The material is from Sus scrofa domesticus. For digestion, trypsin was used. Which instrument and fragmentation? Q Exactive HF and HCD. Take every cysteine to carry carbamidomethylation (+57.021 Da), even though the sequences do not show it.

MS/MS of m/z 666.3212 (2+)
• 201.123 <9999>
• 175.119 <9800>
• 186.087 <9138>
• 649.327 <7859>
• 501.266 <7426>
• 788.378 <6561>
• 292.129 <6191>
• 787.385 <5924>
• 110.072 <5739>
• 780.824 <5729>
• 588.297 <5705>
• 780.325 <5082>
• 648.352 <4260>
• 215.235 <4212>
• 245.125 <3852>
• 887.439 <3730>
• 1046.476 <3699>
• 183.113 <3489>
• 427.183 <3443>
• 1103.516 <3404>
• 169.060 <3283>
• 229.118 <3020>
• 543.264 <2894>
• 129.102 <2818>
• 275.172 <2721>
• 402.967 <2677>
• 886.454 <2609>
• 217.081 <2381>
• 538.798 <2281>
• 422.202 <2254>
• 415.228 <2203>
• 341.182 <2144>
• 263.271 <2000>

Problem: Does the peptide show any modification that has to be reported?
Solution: Modifications to report: none.

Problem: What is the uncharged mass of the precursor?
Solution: It comes to 1330.628 Da, via (m/z − 1.00728) × 2.

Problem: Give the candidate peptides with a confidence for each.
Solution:
* EVTDVAESPEQK (99%)

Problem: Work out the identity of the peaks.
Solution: 129.102 (y1-H2O), 201.123 (a2), 229.118 (b2), 275.172 (y2), 427.183 (b4-H2O), 501.266 (y4), 543.264 (y10-H2O(2+)), 588.297 (y5), 788.378 (y7), 887.439 (y8), 1103.516 (y10)